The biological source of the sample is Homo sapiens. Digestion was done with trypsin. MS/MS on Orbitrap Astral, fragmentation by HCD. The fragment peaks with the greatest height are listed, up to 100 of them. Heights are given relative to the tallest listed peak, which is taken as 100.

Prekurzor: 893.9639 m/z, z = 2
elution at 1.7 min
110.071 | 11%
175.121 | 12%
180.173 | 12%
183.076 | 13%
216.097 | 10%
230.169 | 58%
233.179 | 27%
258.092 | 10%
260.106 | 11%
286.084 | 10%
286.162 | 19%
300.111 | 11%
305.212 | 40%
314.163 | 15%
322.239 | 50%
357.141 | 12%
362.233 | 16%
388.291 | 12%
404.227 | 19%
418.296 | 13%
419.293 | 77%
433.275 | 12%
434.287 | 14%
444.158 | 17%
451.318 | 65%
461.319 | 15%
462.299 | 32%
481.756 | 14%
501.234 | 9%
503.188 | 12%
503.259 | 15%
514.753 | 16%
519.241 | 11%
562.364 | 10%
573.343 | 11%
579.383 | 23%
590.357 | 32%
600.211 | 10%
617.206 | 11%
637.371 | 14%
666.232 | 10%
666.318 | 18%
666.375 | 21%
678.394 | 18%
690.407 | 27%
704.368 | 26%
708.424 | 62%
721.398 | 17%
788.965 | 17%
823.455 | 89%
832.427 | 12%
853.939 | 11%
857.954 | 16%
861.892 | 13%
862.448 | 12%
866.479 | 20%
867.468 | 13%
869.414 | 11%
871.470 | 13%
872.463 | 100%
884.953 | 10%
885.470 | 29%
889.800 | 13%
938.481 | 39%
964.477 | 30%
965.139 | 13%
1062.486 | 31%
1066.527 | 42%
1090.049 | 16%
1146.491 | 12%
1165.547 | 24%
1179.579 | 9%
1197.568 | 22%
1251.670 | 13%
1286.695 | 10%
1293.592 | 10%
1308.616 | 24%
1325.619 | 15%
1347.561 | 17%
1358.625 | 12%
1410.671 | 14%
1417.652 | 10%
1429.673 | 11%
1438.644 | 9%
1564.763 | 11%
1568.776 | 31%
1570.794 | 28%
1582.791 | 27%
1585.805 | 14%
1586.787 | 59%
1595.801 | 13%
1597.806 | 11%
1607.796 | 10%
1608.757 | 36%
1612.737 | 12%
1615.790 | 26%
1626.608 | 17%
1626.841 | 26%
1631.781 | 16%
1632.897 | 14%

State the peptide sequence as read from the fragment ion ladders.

The neutral mass of the precursor (m/z 893.9639, 2+) is 1785.913 Da.

y ions in order from the C-terminus, measured from water plus a proton (19.018):
y1 451.318: +432.300 = K(+304.21)
y2 579.383: +128.065 = Q
y3 708.424: +129.041 = E
y4 823.455: +115.031 = D
y5 938.481: +115.026 = D
y6 1066.527: +128.046 = Q
y7 1197.568: +131.041 = M
y8 1325.619: +128.051 = Q
From the last y ion to the whole peptide (MH+): 461.30 = R(+0.98) with the terminal +304.21

Reading from the N-terminal end, the b series starts at a proton (1.007):
b1 462.299: +461.292 = R(+0.98) with the terminal +304.21
b2 590.357: +128.058 = Q
b3 721.398: +131.041 = M
b5 964.477: +243.079 = possibly D + Q, or E + N

Spectrum assigned to (+304.21)-R(+0.98)QMQDDEQK(+304.21) (calc. 1785.918 Da).

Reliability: high, 90%
Assigned peaks:
451.318  y1+ +K(+304.21)
579.383  y2+ +Q
708.424  y3+ +E
823.455  y4+ +D
938.481  y5+ +D
1066.527  y6+ +Q
1197.568  y7+ +M
1325.619  y8+ +Q
462.299  b1+ +(+304.21)-R(+0.98)
590.357  b2+ +Q
721.398  b3+ +M
964.477  b5+ +QD
434.287  y1-NH3+
690.407  y3-H2O+
1179.579  y7-H2O+
1308.616  y8-NH3+
573.343  b2-NH3+
704.368  b3-NH3+
832.427  b4-NH3+
1062.486  b6-NH3+
562.364  a2+
884.953  parent-H2O++
885.470  parent-NH3++
503.188  internal QMQD
305.212  intact tag